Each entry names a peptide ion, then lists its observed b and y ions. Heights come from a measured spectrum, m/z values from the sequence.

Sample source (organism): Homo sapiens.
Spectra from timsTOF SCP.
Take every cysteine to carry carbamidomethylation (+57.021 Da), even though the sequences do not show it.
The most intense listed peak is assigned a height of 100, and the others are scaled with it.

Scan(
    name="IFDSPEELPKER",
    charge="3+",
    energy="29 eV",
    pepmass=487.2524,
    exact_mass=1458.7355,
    mass=[261.160,304.162,386.222,432.257,450.743,499.269,529.309,542.785,600.299,642.393,673.833,771.436,818.357,900.479,997.531,1084.563],
    rel=[26,18,65,35,10,61,100,30,50,37,34,43,17,21,34,4],
    assignment=["b2","y2","y6++","y3","y7++","y8++","y4","y9++","y10++","y5","y11++","y6","b7","y7","y8","y9"]
)

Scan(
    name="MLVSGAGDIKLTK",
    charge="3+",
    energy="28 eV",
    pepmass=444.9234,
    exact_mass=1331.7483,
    mass=[245.132,361.245,423.258,451.769,489.340,495.285,559.291,602.424,717.451,731.339,774.472,845.509,989.563],
    rel=[16,53,100,60,43,35,20,40,44,40,48,40,14],
    assignment=["b2","y3","y8++","y9++","y4","y10++","b6","y5","y6","b8","y7","y8","y10"]
)

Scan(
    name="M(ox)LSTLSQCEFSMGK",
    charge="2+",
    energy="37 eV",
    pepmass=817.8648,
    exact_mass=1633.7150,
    mass=[261.127,335.175,348.159,422.207,449.206,562.291,569.275,649.323,698.318,777.381,858.348,986.407,1066.454,1073.439,1186.523,1287.571],
    rel=[100,19,54,41,83,43,68,16,65,19,56,90,8,36,9,35],
    assignment=["b2","y3","b3","y4","b4","b5","y5","b6","y6","b7","y7","y8","b9","y9","y10","y11"]
)

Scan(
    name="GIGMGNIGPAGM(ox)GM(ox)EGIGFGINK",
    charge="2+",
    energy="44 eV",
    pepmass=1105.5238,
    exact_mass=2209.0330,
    mass=[359.175,416.196,431.261,578.330,635.351,643.323,700.345,748.435,797.397,805.457,868.435,934.499,1072.491,1138.556,1276.548],
    rel=[71,67,12,100,59,61,76,84,50,67,49,29,99,44,44],
    assignment=["b4","b5","y4","y5","y6","b7","b8","y7","b9","y8","b10","y9","b12","y11","b14"]
)

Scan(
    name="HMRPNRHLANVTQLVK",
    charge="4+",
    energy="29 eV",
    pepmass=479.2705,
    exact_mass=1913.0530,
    mass=[359.265,521.777,588.372,614.317,636.303,663.852,778.405,792.405],
    rel=[91,93,85,97,13,75,91,100],
    assignment=["y3","b8++","y5","b10++","b5","b11++","b13++","b6"]
)

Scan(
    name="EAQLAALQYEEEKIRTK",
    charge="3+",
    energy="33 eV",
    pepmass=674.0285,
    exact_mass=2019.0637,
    mass=[329.146,442.230,584.304,662.349,754.409,774.483,789.928,846.470],
    rel=[59,26,35,100,75,51,82,41],
    assignment=["b3","b4","b6","y10++","y12++","y6","y13++","y14++"]
)

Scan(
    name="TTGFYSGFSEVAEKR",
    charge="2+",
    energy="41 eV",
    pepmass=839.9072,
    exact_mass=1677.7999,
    mass=[303.214,407.193,503.294,570.256,602.362,731.405,818.437,1022.527,1109.559,1247.558,1272.622],
    rel=[38,83,12,54,99,100,30,39,59,38,46],
    assignment=["y2","b4","y4","b5","y5","y6","y7","y9","y10","b12","y11"]
)

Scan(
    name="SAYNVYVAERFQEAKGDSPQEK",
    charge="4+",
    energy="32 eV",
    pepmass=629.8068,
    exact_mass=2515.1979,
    mass=[322.140,436.183,480.243,501.267,544.765,577.285,588.299,703.326,760.347,824.900,860.418,888.442,1300.632],
    rel=[87,62,72,55,17,85,49,24,100,57,47,51,30],
    assignment=["b3","b4","y9++","y4","y10++","b10++","y5","y6","y7","y14++","y15++","y8","b11"]
)

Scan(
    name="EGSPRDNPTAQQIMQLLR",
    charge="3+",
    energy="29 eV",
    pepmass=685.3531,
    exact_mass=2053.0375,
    mass=[288.203,401.287,577.265,641.295,649.866,660.386,756.327,773.470,954.428,1100.625],
    rel=[100,62,36,72,95,18,16,69,95,66],
    assignment=["y2","y3","b11++","b12++","y11++","y5","b7","y6","b9","y9"]
)

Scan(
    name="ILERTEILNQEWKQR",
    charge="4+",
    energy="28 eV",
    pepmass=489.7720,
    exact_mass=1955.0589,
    mass=[303.178,309.180,356.218,428.250,431.272,437.730,494.752,551.294,617.352,672.357,742.409,746.394,827.452,855.493,874.453,988.496,1101.580],
    rel=[16,33,32,6,100,77,43,22,34,52,46,50,13,36,17,22,6],
    assignment=["y2","y4++","b3","b7++","y3","y6++","y7++","y8++","y4","y10++","b6","y5","b13++","b7","y6","y7","y8"]
)

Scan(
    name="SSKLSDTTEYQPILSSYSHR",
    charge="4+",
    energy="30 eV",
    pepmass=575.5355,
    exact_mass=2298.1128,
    mass=[303.166,309.658,399.210,416.250,425.214,475.227,503.282,530.283,556.759,562.273,594.312,618.309,649.305,675.844,719.357,736.337,740.365,820.405,841.413,849.421,949.447,962.505,1059.558,1187.617,1580.770],
    rel=[48,55,64,34,73,46,31,76,44,25,47,45,100,61,45,53,10,52,31,56,47,28,44,58,8],
    assignment=["b3","b6++","y3","b4","y7++","b9++","b5","y9++","b10++","y4","y10++","b6","y5","y11++","b7","y6","y12++","b8","y14++","y7","b9","y8","y9","y10","y13"]
)

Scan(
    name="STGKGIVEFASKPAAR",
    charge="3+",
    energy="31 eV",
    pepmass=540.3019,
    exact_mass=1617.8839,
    mass=[246.156,315.190,317.193,350.709,374.203,386.714,414.246,424.243,431.225,460.248,488.764,495.766,538.298,542.341,544.309,594.840,603.330,623.351,629.373,643.377,687.375,687.399,700.410,715.909,766.433,772.420,847.478,919.488,976.521,990.525,1075.589,1077.557,1245.695],
    rel=[6,14,12,3,5,3,100,13,19,10,15,5,14,12,23,10,8,13,40,16,2,5,42,17,4,10,22,3,11,4,7,1,6],
    assignment=["y2","y6++","y3","y7++","b4","b8++","y4","y8++","b5","b9++","y9++","b10++","y10++","y5","b6","y11++","b12++","y12++","y6","b7","b14++","y13++","y7","y14++","y15++","b8","y8","b9","y9","b10","y10","b11","y12"]
)

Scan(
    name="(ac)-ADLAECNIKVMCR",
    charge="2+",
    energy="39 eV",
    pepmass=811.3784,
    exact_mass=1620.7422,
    mass=[335.150,342.166,413.203,466.190,542.246,565.258,693.353,806.438,920.480,929.403,1080.511,1280.591],
    rel=[25,100,47,29,29,33,37,44,14,16,60,53],
    assignment=["y2","b3","b4","y3","b5","y4","y5","y6","y7","b8","y8","y10"]
)